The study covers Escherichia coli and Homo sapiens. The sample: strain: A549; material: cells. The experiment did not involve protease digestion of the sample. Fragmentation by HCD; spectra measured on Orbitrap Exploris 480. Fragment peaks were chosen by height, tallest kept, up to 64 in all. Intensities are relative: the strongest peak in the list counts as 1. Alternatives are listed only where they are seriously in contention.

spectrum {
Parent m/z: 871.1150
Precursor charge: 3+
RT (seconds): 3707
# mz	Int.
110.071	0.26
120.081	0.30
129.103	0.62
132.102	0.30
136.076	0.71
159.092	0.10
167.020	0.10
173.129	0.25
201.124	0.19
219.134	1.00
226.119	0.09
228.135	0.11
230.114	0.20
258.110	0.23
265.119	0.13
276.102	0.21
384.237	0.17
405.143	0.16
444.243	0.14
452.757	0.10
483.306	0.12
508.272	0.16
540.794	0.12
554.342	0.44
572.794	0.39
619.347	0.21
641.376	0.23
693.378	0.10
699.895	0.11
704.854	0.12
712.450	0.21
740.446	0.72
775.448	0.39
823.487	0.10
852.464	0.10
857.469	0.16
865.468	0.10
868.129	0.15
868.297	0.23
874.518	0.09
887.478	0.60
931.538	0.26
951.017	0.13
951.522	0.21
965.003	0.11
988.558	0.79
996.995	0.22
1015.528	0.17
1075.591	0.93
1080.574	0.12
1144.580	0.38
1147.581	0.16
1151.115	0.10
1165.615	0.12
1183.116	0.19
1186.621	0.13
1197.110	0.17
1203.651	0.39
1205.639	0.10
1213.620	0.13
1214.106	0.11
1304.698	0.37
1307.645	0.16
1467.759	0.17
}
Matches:
1. VQRVASVM(+15.99)QEYTQSGGVRPFGVSL | near certain, 99%
Formula: C113H183N33O36S | Theoretical neutral mass: 2610.3224 Da | Matched intensity: 75% | Backbone bonds with an ion: 20 of 23 | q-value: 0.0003 | From protein: Proteasome subunit alpha type-2 (PSMA2, P25787) | Residues whose order the peaks leave open: V1-Q2, P19-G21
Fragment assignments: 132.10 y1, 219.13 y2, 619.35 y6, 775.45 y7, 874.52 y8, 931.54 y9, 988.56 y10, 1075.59 y11, 1203.65 y12, 1304.70 y13, 1467.76 y14, 228.14 b2, 384.24 b3, 483.31 b4, 554.34 b5, 641.38 b6, 740.45 b7, 887.48 b8, 444.24 b8^2+, 1015.53 b9, 508.27 b9^2+, 1144.58 b10, 572.79 b10^2+, 1307.65 b11, 704.85 b12^2+, 997.00 b18^2+, 1147.58 b21^2+, 1197.11 b22^2+, 201.12 y2-H2O, 1186.62 y12-NH3, 712.45 a7, 230.11 TQ internal, 258.11 QE internal, 265.12 YT internal, 276.10 M(+15.99)Q internal, 405.14 M(+15.99)QE internal, 120.08 Imm-F, 136.08 Imm-Y